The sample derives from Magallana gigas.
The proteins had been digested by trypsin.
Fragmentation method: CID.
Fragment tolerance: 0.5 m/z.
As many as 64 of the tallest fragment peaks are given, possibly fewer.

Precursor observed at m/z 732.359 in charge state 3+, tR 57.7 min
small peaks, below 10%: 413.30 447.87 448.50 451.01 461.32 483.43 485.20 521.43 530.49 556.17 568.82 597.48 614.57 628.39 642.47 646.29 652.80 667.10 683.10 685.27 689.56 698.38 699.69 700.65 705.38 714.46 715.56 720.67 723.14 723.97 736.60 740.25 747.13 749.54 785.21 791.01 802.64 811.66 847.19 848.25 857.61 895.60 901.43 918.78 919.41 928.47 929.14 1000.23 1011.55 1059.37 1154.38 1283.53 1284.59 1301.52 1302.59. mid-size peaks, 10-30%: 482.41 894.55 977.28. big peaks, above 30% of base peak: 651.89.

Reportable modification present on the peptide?
Yes, it is modified: oxidation on M10.

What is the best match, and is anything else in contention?
ELPYAEQHWM[Oxidation]PVTDPPLR 0.99

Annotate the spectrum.
977.28 is y16^2+ | 482.41 is y4 | 894.55 is y8 | 857.61 is b14^2+ | 747.13 is y12^2+ | 642.47 is b10-18^2+ | 847.19 is y14^2+ | 811.66 is y13^2+ | 1283.53 is b10-18 | 698.38 is y6 | 447.87 is y8^2+ | 483.43 is y4 M+1 | 683.10 is y11^2+ | 895.60 is y8 M+1 | 685.27 is b6-18 | 614.57 is y10^2+ | 689.56 is y17^3+ | 1301.52 is b10 | 749.54 is b12^2+ | 928.47 is y15^2+ | 1302.59 is b10 M+1

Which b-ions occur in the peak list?
b10, b12 and b14.

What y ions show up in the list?
y4, y6, y8, y10, y11, y12, y13, y14, y15, y16 and y17.

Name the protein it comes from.
Uncharacterized protein (CGI_10002394, K1R6I4), residues 63 to 80.